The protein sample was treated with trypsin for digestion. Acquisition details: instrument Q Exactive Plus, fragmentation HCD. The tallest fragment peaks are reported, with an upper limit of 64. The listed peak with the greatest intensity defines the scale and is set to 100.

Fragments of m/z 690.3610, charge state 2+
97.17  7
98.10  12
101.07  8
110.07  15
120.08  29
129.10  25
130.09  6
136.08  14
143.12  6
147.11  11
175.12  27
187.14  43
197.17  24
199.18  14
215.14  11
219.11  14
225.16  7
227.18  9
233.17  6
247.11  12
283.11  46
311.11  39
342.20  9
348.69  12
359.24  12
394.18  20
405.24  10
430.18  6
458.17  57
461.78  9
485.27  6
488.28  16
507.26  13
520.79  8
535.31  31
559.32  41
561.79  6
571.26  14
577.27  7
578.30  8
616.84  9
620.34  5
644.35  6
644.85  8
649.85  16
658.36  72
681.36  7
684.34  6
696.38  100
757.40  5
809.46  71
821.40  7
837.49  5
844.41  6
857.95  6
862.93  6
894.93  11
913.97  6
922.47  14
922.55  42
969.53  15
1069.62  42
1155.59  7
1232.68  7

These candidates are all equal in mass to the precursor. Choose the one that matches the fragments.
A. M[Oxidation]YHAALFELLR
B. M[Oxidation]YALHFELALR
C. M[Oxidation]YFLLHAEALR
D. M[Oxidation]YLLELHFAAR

C. How many b and y ions match? 6 for A, 7 for B, 19 for C and 6 for D.

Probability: 0.99
What each peak is: 110.07 = Imm-H; 120.08 = Imm-F; 136.08 = Imm-Y; 175.12 = y1; 199.18 = int LL-CO; 227.18 = int LL; 247.11 = b2-CH4SO; 283.11 = a2; 311.11 = b2; 348.69 = y6(2+); 359.24 = y3; 394.18 = b3-CH4SO; 405.24 = y7(2+); 430.18 = a3; 458.17 = b3; 461.78 = y8(2+); 488.28 = y4; 507.26 = b4-CH4SO; 535.31 = y9(2+); 559.32 = y5; 571.26 = b4; 616.84 = y10(2+); 620.34 = b5-CH4SO; 658.36 = p-CH4SO(2+); 681.36 = p-H2O(2+); 684.34 = b5; 696.38 = y6; 757.40 = b6-CH4SO; 809.46 = y7; 821.40 = b6; 922.55 = y8; 1069.62 = y9; 1232.68 = y10